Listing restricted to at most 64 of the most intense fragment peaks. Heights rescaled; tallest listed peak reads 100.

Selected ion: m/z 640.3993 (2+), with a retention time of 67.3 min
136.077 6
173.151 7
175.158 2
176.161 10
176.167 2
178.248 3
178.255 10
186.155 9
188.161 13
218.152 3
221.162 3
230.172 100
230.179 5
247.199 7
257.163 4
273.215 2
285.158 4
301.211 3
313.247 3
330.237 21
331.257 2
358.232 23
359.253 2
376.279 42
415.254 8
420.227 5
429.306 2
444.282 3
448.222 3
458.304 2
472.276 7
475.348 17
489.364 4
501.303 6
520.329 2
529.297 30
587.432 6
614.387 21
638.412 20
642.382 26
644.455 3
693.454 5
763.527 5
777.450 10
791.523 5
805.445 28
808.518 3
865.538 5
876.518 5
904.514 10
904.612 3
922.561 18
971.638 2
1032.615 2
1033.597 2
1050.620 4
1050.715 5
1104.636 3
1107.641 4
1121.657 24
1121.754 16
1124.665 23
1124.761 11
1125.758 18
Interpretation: [TMT6plex]-QGGGIYVK[TMT6plex]
Match confidence: 99%
Competing matches: none
PTMs: a TMT 6/10/11-plex tag on the N-terminus and a TMT 6/10/11-plex tag on K8
Formula: C53[13C]8H100N12[15N]2O15
Explained intensity: 62%
Bond coverage: 7 of 7
Source protein: GntR domain protein (Dhaf_4519, B8FWM2)
Residues: 68-75
Species: Desulfitobacterium hafniense
Measured neutral mass: 1278.784 Da
Labelled peaks:
y1	376.279
y2	475.348
y3	638.412
y5	808.518
y6	865.538
y7	922.561
b1	358.232
b2	415.254
b3	472.276
b4	529.297
b5	642.382
b6	805.445
b7	904.514
y1-17	359.253
a1	330.237
a3	444.282
a4	501.303
a5	614.387
a6	777.450
a7	876.518
internal GGGI	285.158
immonium Y	136.077
whole tag	230.172

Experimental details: organism=Desulfitobacterium hafniense DCB-2. Experimental condition: strain: DCB-2; material: cells; extract: OFF-Gel peptide fraction; fraction: 12. Proteins were digested with trypsin. Instrument: Orbitrap Fusion Lumos; fragmentation: HCD.